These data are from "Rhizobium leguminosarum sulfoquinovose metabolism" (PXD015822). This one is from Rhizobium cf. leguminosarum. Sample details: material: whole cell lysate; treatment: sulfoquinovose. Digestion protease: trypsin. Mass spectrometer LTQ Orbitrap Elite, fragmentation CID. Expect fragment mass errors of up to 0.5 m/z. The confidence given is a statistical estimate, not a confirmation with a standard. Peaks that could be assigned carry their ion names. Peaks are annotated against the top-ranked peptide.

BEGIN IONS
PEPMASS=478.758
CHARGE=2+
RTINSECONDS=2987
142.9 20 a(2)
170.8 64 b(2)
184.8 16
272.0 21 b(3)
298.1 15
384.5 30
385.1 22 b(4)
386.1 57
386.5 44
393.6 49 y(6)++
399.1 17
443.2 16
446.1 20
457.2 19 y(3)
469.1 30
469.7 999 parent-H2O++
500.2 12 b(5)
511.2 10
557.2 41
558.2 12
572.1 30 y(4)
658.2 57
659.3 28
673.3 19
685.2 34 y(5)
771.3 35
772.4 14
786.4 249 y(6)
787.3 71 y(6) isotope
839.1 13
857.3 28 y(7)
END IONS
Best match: VATLDFYK, probability 0.99
Modifications: none
Formula: C46H69N9O13
Cleavages seen: 5 of 7
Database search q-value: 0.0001
Observed mass: 955.501 Da